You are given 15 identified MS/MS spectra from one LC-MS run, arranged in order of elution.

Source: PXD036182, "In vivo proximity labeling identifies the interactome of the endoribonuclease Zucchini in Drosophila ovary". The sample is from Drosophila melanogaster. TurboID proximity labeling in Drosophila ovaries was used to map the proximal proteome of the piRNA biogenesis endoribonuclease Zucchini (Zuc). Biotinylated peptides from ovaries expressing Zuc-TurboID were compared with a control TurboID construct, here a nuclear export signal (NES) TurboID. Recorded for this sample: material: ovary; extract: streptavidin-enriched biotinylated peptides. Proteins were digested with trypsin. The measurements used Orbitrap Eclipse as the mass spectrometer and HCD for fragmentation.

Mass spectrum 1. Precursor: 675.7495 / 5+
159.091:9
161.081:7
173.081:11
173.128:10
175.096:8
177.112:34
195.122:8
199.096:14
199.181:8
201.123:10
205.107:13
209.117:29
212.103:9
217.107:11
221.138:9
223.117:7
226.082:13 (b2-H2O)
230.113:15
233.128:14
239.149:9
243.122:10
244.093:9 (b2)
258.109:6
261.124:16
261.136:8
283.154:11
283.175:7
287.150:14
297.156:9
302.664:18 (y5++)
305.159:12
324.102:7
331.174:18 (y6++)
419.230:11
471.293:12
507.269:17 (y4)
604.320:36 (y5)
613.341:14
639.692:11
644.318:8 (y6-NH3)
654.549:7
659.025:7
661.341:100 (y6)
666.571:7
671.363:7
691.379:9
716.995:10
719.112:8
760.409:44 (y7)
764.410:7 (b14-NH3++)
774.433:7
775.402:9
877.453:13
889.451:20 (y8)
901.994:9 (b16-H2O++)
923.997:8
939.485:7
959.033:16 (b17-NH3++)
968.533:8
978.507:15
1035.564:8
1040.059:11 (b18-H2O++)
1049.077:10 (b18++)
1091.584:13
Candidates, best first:
1. ENSPSNVAKKFLKTYLIYC[Carbamidomethyl]TQEVGPNFAR | very likely, 90%
Calculated monoisotopic mass: 3373.7129 Da | Species: Drosophila melanogaster | Observed mass: 3373.711 Da

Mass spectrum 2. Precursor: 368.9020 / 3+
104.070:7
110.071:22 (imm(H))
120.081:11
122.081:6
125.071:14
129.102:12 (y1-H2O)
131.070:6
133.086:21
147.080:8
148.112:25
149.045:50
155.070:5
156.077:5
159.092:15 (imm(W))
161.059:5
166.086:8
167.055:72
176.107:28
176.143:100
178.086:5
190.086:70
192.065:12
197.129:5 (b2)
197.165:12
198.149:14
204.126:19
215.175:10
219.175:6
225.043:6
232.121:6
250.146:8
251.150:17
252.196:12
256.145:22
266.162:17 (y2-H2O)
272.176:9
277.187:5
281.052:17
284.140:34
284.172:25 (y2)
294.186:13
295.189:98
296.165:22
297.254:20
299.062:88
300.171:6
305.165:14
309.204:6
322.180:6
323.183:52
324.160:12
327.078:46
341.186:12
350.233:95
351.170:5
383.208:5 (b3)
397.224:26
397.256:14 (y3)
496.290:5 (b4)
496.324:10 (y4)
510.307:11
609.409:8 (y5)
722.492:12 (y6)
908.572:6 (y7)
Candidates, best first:
1. VPWLLVLHK | very likely, 90%
Calculated monoisotopic mass: 1103.6855 Da | Species: Drosophila melanogaster | Observed mass: 1103.684 Da

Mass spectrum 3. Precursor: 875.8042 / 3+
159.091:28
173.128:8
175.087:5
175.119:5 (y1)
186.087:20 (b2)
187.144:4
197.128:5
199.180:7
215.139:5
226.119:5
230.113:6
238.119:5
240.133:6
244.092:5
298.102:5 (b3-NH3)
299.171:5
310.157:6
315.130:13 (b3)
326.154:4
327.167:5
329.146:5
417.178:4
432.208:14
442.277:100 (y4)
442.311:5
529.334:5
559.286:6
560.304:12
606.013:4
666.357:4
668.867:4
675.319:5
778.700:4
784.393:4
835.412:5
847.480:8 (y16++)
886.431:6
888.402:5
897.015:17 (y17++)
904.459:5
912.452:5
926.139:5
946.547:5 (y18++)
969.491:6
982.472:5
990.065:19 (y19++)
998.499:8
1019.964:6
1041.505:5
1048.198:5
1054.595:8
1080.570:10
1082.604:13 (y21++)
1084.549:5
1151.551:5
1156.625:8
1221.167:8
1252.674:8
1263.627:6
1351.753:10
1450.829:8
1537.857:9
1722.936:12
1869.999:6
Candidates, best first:
1. ANEFGQSVVVIAATTRPDVLDPGLR | very likely, 90%
Calculated monoisotopic mass: 2624.3922 Da | Species: Drosophila melanogaster | Observed mass: 2624.391 Da

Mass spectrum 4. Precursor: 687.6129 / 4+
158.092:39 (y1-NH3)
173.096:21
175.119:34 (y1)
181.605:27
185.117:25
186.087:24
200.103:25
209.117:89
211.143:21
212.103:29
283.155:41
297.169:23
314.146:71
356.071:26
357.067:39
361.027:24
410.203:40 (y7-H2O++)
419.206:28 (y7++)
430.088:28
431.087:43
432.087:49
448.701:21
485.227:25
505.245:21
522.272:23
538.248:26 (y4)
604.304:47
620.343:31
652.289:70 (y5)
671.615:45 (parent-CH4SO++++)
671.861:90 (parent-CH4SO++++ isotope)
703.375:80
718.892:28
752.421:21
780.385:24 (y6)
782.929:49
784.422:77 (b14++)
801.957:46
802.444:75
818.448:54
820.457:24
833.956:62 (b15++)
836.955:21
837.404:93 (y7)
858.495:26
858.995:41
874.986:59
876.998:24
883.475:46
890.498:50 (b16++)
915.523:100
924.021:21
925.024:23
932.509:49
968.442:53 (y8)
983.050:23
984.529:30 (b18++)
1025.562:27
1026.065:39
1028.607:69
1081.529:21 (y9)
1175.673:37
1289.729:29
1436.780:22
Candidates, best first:
1. [Gln->pyro-Glu]-QM[Oxidation]QNIRTSLRGLAVVLMGKNTMMR | very likely, 90%
Calculated monoisotopic mass: 2746.4227 Da | Species: Drosophila melanogaster | Observed mass: 2746.422 Da
Likely co-fragmented peptide: NAQLAQFNFILVVGDKER, 3+, precursor 688.04. Ions: b2 186.087, b3 314.146, y5 604.304, y6 703.375, y7 802.444, y8 915.523, y9 1028.607, y10 1175.673, y12 1436.780

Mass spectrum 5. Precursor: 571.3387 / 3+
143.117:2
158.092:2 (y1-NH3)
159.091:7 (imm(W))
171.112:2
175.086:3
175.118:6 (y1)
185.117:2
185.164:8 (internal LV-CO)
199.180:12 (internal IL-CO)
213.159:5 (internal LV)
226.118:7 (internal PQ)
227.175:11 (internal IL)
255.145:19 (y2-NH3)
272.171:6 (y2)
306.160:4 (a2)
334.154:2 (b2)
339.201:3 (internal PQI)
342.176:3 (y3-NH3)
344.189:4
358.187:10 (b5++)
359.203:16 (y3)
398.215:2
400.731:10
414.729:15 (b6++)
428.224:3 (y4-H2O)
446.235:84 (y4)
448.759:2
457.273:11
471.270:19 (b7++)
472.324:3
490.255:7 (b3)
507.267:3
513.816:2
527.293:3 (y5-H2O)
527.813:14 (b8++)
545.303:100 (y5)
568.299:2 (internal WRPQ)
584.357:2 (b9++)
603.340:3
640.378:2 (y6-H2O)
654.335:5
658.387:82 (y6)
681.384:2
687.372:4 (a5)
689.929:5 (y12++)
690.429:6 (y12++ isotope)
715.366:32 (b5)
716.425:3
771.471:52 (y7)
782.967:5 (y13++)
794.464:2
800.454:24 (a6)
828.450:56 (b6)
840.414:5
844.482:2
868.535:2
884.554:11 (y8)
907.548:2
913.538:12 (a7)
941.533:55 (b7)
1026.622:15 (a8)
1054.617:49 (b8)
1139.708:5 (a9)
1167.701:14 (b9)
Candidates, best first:
1. FWRPQILLLVSSPR | near certain, 99%
Calculated monoisotopic mass: 1710.9933 Da | Species: Drosophila melanogaster | Observed mass: 1710.994 Da

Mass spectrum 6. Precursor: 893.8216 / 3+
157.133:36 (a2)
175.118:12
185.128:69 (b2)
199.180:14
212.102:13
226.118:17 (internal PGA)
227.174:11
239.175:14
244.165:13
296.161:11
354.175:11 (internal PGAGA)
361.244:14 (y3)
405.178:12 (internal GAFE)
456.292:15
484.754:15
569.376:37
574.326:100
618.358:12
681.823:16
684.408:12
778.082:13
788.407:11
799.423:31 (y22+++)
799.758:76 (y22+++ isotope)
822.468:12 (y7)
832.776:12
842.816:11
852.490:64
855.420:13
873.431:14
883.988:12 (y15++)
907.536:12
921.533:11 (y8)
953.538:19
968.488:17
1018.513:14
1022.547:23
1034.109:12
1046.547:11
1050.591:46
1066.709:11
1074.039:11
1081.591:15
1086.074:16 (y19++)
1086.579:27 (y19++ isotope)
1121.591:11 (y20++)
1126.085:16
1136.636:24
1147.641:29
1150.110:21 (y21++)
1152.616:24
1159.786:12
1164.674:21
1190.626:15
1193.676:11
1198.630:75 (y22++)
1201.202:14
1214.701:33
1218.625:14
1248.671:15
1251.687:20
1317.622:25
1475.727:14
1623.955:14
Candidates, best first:
1. ALVPGAGAFEVRAYNELVAFKDTIK | very likely, 90%
Calculated monoisotopic mass: 2678.4432 Da | Species: Drosophila melanogaster | Observed mass: 2678.443 Da
Likely co-fragmented peptide: LLTQARPQLDVFLKYAKVELTPPTPADIPAIR, 4+, precursor 894.52. Ions: y1 175.118, b2 227.174, y4 456.292, y5 569.376, y8 852.490, y9 953.538, y10 1050.591, b10 1136.636, y11 1147.641, b14 1623.955

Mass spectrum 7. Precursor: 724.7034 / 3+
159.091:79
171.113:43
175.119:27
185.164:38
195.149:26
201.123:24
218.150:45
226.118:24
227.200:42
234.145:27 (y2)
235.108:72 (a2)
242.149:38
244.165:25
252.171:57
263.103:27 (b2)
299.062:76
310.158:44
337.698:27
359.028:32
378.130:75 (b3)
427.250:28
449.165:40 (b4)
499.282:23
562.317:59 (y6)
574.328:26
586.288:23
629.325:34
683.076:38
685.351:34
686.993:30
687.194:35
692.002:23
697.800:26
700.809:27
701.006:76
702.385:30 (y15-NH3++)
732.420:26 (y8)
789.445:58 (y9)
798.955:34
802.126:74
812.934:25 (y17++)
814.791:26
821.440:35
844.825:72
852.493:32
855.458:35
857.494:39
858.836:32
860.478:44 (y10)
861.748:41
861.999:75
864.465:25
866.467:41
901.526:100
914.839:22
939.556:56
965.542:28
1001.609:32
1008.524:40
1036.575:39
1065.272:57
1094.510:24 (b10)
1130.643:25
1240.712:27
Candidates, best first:
1. DFDAVGFVKDFAAGGISAAVSK | very likely, 90%
Calculated monoisotopic mass: 2171.0899 Da | Species: Drosophila melanogaster | Observed mass: 2171.088 Da

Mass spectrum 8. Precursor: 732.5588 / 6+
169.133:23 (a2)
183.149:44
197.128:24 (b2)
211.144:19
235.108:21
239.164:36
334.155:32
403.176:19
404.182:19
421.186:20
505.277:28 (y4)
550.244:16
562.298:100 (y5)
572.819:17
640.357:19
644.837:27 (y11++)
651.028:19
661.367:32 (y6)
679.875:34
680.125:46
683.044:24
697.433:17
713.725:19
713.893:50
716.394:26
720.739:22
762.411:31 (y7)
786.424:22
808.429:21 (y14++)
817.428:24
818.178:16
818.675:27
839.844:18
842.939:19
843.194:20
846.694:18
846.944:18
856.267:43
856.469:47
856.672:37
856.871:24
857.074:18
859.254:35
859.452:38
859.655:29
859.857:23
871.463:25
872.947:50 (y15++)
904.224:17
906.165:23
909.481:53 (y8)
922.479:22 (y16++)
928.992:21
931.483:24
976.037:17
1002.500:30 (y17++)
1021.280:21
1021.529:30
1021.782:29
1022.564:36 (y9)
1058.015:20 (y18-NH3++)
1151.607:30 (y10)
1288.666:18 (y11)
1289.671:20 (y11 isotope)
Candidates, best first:
1. VPITDNFVIERKLRQAHQIQC[Carbamidomethyl]VEDLVHEIFTVGPNFK | very likely, 90%
Calculated monoisotopic mass: 4389.3056 Da | Species: Drosophila melanogaster | Observed mass: 4389.309 Da

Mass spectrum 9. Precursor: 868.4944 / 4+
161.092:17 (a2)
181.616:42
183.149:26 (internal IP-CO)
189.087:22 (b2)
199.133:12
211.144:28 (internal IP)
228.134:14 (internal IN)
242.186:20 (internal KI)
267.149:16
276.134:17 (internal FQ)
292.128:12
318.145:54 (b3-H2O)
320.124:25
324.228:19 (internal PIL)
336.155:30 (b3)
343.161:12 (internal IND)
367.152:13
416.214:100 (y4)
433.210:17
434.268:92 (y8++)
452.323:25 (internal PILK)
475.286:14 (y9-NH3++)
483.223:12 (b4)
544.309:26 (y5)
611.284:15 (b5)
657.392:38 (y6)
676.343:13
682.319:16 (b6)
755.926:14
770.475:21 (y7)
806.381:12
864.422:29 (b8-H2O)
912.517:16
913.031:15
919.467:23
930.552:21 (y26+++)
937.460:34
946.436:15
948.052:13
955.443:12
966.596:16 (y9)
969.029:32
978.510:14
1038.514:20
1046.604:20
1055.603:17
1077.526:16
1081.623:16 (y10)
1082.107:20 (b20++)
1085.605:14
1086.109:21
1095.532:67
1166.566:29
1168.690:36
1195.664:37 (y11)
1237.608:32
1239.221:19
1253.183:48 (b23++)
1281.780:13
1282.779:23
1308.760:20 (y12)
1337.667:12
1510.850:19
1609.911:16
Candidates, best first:
1. TSFFQALSIPTKISKGTIEIINDVPILKPGDK | very likely, 90%
Calculated monoisotopic mass: 3469.9436 Da | Species: Drosophila melanogaster | Observed mass: 3469.948 Da

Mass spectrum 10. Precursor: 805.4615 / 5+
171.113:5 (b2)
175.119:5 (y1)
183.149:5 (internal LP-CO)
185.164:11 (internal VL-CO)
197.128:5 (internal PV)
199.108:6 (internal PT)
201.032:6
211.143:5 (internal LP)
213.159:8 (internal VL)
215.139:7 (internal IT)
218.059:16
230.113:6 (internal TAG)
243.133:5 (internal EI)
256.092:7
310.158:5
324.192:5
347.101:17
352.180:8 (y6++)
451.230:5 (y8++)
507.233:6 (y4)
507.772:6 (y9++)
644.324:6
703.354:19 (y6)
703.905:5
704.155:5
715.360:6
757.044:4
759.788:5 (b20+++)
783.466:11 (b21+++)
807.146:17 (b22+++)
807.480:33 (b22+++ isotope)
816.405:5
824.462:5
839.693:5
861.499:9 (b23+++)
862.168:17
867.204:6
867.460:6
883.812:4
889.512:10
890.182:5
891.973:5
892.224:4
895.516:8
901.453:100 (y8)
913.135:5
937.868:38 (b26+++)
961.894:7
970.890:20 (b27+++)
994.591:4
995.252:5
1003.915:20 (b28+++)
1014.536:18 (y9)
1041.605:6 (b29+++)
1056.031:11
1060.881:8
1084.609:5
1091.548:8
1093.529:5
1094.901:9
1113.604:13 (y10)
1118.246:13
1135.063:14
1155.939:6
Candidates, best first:
1. VAPVLIREITRRVNLTGIFQAAYTAGVVLPTPVATC[Carbamidomethyl]R | very likely, 90%
Calculated monoisotopic mass: 4022.2615 Da | Species: Drosophila melanogaster | Observed mass: 4022.271 Da

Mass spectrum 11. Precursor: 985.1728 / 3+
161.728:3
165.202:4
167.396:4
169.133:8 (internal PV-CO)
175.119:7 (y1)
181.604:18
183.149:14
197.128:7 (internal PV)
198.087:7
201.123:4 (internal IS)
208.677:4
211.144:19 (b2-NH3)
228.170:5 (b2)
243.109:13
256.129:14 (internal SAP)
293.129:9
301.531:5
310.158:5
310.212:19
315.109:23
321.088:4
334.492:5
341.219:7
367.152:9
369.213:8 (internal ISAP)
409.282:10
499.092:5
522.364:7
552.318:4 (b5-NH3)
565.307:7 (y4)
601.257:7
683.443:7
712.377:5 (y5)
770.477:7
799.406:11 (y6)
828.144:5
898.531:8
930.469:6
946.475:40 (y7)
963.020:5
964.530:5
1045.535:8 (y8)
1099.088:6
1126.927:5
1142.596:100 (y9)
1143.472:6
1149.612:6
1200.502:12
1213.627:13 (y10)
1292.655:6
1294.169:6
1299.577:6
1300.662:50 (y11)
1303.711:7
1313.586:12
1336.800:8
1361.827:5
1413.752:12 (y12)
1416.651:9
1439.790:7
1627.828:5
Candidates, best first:
1. VKPPFYAM[Oxidation]YEQGLISAPVFSFYLNR | very likely, 90%
Calculated monoisotopic mass: 2952.4884 Da | Species: Drosophila melanogaster | Observed mass: 2952.497 Da

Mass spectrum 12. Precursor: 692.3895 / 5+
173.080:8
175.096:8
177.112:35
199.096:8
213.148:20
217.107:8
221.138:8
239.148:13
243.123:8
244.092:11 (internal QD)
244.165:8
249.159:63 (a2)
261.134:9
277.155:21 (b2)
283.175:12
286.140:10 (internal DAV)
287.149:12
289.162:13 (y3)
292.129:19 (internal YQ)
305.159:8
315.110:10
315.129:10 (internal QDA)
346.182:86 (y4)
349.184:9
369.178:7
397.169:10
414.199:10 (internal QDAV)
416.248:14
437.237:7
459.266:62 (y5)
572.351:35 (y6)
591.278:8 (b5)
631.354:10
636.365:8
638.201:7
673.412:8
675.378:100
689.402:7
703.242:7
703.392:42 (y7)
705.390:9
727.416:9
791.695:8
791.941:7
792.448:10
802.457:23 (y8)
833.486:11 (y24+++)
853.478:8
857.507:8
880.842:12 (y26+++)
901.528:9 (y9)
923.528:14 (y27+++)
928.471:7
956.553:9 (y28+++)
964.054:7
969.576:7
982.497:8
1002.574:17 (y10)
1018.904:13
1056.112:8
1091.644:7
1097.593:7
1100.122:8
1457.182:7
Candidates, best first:
1. LYQDAVQAALLDRVSAAEAKTKLTVVMLLGGGR | very likely, 90%
Calculated monoisotopic mass: 3456.9127 Da | Observed mass: 3456.911 Da

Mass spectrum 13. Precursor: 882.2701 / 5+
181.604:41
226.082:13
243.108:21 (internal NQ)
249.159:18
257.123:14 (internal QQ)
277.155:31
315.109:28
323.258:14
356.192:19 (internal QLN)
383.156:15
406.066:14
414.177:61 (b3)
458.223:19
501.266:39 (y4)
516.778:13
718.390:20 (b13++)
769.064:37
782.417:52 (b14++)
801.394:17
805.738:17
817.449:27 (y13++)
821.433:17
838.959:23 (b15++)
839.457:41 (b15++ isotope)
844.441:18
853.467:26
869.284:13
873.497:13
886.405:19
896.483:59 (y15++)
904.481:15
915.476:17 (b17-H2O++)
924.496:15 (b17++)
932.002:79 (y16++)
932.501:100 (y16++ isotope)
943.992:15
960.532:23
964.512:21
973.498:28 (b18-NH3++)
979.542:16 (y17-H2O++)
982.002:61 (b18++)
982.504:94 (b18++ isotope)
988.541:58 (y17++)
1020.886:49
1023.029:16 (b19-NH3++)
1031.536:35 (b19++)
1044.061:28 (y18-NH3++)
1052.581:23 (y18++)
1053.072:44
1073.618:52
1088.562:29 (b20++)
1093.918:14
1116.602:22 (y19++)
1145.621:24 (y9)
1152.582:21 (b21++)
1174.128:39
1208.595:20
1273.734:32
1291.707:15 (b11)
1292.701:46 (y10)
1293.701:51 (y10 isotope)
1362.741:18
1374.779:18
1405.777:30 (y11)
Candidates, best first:
1. FEHPTIRPLSISGQLNGDVNQQIASAEVIFDIFRLPEQK | very likely, 90%
Calculated monoisotopic mass: 4406.3023 Da | Species: Drosophila melanogaster | Observed mass: 4406.314 Da

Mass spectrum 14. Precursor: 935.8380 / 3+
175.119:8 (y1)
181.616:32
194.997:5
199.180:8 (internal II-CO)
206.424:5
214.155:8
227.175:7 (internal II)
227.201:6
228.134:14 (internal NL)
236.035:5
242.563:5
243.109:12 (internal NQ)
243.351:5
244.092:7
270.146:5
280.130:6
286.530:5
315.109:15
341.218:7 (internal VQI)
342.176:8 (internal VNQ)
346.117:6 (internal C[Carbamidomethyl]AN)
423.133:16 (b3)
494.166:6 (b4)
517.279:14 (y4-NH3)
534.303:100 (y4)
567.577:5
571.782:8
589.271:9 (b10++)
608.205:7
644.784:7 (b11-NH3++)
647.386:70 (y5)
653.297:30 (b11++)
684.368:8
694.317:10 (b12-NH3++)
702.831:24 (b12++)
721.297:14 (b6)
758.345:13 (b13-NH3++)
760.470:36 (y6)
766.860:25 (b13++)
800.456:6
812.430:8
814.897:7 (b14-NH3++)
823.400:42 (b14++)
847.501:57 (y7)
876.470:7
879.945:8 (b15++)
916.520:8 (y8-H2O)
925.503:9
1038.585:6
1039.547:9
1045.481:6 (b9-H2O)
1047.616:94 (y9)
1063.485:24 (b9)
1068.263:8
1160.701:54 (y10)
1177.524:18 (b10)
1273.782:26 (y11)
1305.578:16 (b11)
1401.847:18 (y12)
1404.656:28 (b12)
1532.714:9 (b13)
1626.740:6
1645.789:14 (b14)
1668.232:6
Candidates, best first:
1. DFC[Carbamidomethyl]ANLDKVNQVQIILSSILPYVR | near certain, 99%
Calculated monoisotopic mass: 2804.4895 Da | Species: Drosophila melanogaster | Observed mass: 2804.492 Da

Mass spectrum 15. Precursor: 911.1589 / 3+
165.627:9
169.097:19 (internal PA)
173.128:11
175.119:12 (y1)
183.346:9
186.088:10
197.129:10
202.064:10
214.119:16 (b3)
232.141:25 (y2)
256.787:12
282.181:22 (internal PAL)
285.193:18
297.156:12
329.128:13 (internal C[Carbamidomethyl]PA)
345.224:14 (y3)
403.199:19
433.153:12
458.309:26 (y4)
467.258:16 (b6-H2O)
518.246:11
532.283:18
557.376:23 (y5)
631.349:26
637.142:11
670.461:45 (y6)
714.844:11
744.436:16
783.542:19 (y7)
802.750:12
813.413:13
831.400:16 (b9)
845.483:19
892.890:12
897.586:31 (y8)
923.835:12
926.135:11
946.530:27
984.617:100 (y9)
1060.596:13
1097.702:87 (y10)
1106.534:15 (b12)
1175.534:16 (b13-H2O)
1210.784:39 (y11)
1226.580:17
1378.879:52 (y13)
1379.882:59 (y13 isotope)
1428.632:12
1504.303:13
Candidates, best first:
1. AAAVTAM[Oxidation]AQFGASC[Carbamidomethyl]PALLSNILVLLGR | near certain, 99%
Calculated monoisotopic mass: 2730.4561 Da | Observed mass: 2730.455 Da